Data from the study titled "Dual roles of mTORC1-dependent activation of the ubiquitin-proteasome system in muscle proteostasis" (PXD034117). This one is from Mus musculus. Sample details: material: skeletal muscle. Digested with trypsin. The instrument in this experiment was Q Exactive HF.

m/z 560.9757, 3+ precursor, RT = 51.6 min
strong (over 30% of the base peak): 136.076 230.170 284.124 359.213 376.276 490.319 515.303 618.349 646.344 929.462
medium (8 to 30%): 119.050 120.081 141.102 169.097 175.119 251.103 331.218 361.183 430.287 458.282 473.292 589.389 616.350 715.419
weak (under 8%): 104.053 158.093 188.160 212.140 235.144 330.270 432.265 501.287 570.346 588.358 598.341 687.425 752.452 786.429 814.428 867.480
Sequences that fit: {"[TMT6plex]-EVGMPADYVNK[TMT6plex]": "99%"}
Mods: a TMT 6/10/11-plex tag on the N-terminus and a TMT 6/10/11-plex tag on K11 | Theoretical neutral mass: 1679.8958 Da | Precursor mass error: +5.6 ppm | Explained intensity: 85% | Backbone bonds with an ion: 9 of 10 | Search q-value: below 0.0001 | Protein match: Cullin-5 (Cul5, Q9D5V5) | Position in protein: 482-492 | Protein's organism: Mus musculus
Ion assignments: 376.276 y1, 490.319 y2, 589.389 y3, 752.452 y4, 867.480 y5, 359.213 b1, 458.282 b2, 515.303 b3, 646.344 b4, 814.428 b6, 929.462 b7, 473.292 y2-NH3, 331.218 a1, 430.287 a2, 618.349 a4, 141.102 int. PA-CO, 169.097 int. PA, 284.124 int. PAD, 104.053 imm(M), 136.076 imm(Y), 230.170 intact tag